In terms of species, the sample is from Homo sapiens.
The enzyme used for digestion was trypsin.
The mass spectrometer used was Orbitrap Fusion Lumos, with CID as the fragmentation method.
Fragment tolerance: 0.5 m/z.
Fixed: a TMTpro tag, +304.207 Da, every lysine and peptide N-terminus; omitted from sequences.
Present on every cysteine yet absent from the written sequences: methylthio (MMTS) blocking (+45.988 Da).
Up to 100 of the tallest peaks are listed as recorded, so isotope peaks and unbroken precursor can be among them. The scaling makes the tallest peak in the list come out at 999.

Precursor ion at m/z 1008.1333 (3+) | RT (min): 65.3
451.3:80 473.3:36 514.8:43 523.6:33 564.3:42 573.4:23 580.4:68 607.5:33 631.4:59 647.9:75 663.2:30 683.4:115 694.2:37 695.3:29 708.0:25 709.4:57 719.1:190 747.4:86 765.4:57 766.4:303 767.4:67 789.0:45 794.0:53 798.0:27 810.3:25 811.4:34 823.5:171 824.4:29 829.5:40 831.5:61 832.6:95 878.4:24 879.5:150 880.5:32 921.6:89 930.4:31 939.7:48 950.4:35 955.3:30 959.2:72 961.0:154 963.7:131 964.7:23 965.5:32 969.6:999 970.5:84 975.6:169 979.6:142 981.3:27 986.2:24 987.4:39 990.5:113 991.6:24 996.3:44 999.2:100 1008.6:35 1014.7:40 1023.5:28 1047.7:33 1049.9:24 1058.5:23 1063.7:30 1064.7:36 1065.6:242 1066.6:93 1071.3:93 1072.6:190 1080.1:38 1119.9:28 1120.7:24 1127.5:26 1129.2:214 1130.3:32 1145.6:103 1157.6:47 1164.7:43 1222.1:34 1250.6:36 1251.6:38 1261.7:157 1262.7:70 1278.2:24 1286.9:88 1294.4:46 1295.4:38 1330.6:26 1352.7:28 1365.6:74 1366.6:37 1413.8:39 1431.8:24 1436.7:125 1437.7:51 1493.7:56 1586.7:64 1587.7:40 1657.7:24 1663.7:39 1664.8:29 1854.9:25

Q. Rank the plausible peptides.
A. EMEHNTVCAAGTS(+79.97)PVGEIGEEK, 0.90 or EMEHNTVCAAGT(+79.97)SPVGEIGEEK, 0.05

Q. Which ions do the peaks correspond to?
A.
y1: 451.3
y2: 580.4
y9++: 631.4
b9++: 683.4
y3: 709.4
b10++: 719.1
b11++: 747.4
y11++: 765.4
y4: 766.4
y4 isotope: 767.4
y12++: 794.0
b12++: 798.0
y13++: 829.5
b4: 831.5
b13-H3PO4++: 832.6
y5: 879.5
y5 isotope: 880.5
prec-H3PO4+++: 975.6
b15++: 979.6
y17-H3PO4++ or y6-H2O: 990.5
b16-H2O++: 999.2
b17-H3PO4++: 1023.5
y7: 1065.6
y7 isotope: 1066.6
b17++: 1072.6
b18-H3PO4++: 1080.1
b18++: 1129.2
b7: 1145.6
b19++: 1157.6
y8: 1164.7
b20++: 1222.1
y9: 1261.7
y9 isotope: 1262.7
b21++ or y21-NH3++: 1286.9
b9: 1365.6
b9 isotope: 1366.6
y11-H3PO4: 1431.8
b10: 1436.7
b10 isotope: 1437.7
b11: 1493.7
y12: 1586.7
y12 isotope: 1587.7
y13: 1657.7
b13-H3PO4: 1663.7
b13-H3PO4 isotope: 1664.8

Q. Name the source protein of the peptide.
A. Protein SON (SON, P18583), residues 1544 to 1565.

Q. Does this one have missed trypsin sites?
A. It has none.

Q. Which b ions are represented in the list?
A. b4, b7, b9, b10, b11, b12, b15, b17, b18, b19 and b20.

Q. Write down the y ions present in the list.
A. y1, y2, y3, y4, y5, y7, y8, y9, y11, y12 and y13.